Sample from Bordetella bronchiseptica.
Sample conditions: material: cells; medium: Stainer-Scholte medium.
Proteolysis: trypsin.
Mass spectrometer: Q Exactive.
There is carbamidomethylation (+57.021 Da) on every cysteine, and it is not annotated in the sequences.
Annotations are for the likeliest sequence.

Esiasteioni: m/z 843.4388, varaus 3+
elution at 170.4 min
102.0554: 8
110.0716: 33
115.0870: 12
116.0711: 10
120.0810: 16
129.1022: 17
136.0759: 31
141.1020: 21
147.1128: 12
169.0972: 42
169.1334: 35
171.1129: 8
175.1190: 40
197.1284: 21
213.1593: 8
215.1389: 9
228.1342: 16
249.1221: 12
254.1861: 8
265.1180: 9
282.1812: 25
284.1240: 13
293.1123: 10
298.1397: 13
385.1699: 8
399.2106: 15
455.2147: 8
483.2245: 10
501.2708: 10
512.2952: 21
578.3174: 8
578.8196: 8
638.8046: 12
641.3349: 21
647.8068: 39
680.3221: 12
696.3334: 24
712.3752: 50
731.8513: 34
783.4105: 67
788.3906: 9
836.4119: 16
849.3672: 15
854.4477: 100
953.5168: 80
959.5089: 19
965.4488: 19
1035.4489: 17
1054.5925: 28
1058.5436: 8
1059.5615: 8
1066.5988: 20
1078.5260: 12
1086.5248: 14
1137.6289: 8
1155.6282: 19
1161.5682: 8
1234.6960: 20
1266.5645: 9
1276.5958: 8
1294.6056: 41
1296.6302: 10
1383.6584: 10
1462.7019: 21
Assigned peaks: 102.0554 imm(E), 110.0716 imm(H), 136.0759 imm(Y), 141.1020 internal-PA-CO, 169.0972 internal-PA, 171.1129 internal-VA, 175.1190 y1+, 197.1284 internal-IT-H2O, 213.1593 internal-IV, 215.1389 internal-IT, 265.1180 a2+, 282.1812 internal-PAI, 284.1240 internal-DPA, 293.1123 b2+, 385.1699 internal-TDPA, 399.2106 y3+, 483.2245 b8++, 512.2952 y4+, 638.8046 b11-H2O++, 641.3349 y5+, 647.8068 b11++, 680.3221 b5+, 696.3334 b12++, 712.3752 y6+, 731.8513 b13++, 783.4105 y7+, 788.3906 b14++, 836.4119 b7+, 854.4477 y8+, 953.5168 y9+, 965.4488 b8+, 1066.5988 y10+, 1078.5260 b9+, 1137.6289 y11+, 1161.5682 b10-H2O+, 1234.6960 y12+, 1276.5958 b11-H2O+, 1294.6056 b11+, 1462.7019 b13+
Interpretation: YELHHGVEITDPAIVAAAELSHR, probability 99%
Chemical formula: C112H174N32O35
Intensity explained: 74%
Bonds covered: 16 of 22
Neutral mass: 2527.295 Da
Another precursor seems to contribute: RVPLEESGMSPAEIWSNESQER (3+), giving 849.3672 y7+, 1035.4489 y8+, 1086.5248 b10+, 1383.6584 b13+